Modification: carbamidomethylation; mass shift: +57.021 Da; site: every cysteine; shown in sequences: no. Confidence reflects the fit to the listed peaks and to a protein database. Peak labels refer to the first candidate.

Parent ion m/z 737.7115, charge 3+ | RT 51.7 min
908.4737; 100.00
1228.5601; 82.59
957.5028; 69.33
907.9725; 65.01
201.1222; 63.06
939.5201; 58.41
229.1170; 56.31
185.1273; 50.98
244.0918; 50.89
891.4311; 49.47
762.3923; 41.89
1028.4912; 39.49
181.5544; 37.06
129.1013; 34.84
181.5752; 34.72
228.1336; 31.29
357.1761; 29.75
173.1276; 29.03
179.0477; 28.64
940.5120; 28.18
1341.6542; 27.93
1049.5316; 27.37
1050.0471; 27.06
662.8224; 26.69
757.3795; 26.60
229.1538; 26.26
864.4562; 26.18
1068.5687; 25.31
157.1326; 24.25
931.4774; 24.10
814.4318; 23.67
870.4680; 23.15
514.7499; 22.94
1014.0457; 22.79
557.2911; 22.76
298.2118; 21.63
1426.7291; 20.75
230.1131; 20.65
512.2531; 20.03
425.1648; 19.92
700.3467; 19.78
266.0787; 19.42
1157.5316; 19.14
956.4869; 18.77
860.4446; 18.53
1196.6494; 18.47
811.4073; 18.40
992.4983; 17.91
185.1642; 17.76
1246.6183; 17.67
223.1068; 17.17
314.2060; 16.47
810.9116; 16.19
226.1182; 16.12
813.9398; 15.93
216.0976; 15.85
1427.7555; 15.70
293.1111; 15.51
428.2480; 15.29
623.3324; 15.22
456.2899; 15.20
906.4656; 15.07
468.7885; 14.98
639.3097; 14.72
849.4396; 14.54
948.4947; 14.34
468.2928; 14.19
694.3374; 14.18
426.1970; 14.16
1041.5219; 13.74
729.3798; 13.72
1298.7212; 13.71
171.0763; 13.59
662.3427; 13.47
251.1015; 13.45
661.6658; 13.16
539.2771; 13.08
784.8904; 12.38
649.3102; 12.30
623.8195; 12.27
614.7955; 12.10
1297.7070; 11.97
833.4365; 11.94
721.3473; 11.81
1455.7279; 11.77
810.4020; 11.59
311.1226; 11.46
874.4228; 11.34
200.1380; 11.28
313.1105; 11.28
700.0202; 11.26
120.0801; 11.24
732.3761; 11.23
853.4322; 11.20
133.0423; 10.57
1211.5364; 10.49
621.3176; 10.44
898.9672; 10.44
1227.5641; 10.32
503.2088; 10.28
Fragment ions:
mz,ion
133.0423,Imm-C(cam)
179.0477,y1
201.1222,a2
229.1170,b2
266.0787,y2
298.2118,IIA internal
514.7499,y8++
614.7955,y10++
649.3102,y5
662.8224,y11-NH3++
757.3795,b7
762.3923,y6
784.8904,y13++
853.4322,b8-NH3
870.4680,b8
891.4311,y7
907.9725,b16-H2O++
908.4737,b16-NH3++
956.4869,y16++
1028.4912,y8
1049.5316,y18++
1157.5316,y9
1211.5364,y10-NH3
1228.5601,y10
1341.6542,y11
Possible peptides:
* IDATNKNIIAEHEIRNISC, probability 0.99
Modifications: only the fixed ones
Molecular formula: C92H155N29O32S
Backbone bonds with an ion: 14 of 18
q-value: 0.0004
Protein's organism: Homo sapiens
Observed mass: 2210.113 Da
Termini: one end was not made by the enzyme

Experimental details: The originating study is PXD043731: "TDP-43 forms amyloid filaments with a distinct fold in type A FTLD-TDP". The origin of the sample is Homo sapiens. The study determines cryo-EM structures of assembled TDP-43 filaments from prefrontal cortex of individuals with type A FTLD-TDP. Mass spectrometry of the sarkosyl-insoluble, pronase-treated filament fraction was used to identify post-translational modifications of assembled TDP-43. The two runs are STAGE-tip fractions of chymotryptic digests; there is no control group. Sarkosyl-insoluble, pronase-treated TDP-43 filaments dissolved in HFIP, reduced, alkylated, chymotrypsin-digested, STAGE-tip fractionated; nanoLC C18 (HSS T3) on Orbitrap Eclipse, DDA HCD MS2. Protease: chymotrypsin. Spectra were recorded on Orbitrap Eclipse using HCD fragmentation.